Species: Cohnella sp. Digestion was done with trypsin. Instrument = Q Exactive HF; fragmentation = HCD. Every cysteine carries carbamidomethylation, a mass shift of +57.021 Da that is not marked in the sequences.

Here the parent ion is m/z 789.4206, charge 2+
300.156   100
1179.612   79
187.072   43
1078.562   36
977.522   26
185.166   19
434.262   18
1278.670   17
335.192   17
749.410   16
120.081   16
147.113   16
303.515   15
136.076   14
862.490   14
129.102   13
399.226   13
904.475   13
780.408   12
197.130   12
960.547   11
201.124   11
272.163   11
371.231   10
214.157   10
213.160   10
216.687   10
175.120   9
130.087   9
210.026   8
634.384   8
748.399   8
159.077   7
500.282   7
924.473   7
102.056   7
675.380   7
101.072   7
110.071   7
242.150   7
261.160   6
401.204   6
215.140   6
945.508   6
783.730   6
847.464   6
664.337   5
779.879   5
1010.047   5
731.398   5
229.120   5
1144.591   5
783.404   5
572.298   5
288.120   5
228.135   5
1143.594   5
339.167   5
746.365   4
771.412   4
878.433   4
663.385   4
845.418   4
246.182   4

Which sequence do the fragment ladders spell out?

The neutral mass of the precursor (m/z 789.4206, 2+) is 1576.827 Da.

y series, read from the C-terminus, starting from water plus a proton (19.018):
y1 147.113: +128.095 = K
y3 335.192: +188.079 = a gap that could be G + M, or S + T
y4 434.262: +99.070 = V
y6 634.384: +200.122 = a gap that could be L/I + S, or T + V
y7 749.410: +115.026 = D
y8 862.490: +113.080 = L/I
y9 977.522: +115.032 = D
y10 1078.562: +101.040 = T
y11 1179.612: +101.050 = T
y12 1278.670: +99.058 = V
Step from the last y ion to MH+: 299.16 = a gap that could be L/I + W

b series | from N-terminus | start H+ (1.007):
b 187.072: +186.065 = a gap that could be W, or A + D, or E + G
b 300.156: +113.084 = L/I
b 399.226: +99.070 = V
b 1144.591: +745.365 = a gap, left open

That gives (186.065 Da)LVTTDLD(200.122 Da)V(188.079 Da)K; these steps do not settle the rest. Any L could be I.

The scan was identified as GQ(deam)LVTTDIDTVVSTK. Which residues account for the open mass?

GQ(deam) weighs 186.064, for the gap of 186.065.
TV weighs 200.116, for the gap of 200.122.
ST weighs 188.080, for the gap of 188.079.
Calculated mass 1576.820 Da; observed 1576.827 Da.

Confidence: confident
Assignments: {"y1-18": 129.102, "y1-17": 130.087, "y1": 147.113, "a2": 159.077, "internal LV-28": 185.166, "b2": 187.072, "internal VT": 201.124, "internal LV": 213.160, "internal DI": 229.120, "a3": 272.163, "b3": 300.156, "y3": 335.192, "a4": 371.231, "b4": 399.226, "y4": 434.262, "y6": 634.384, "y7-18": 731.398, "y7": 749.410, "p-18^2": 780.408, "y8": 862.490, "y9": 977.522, "y10": 1078.562, "b11": 1144.591, "y11": 1179.612, "y12": 1278.670}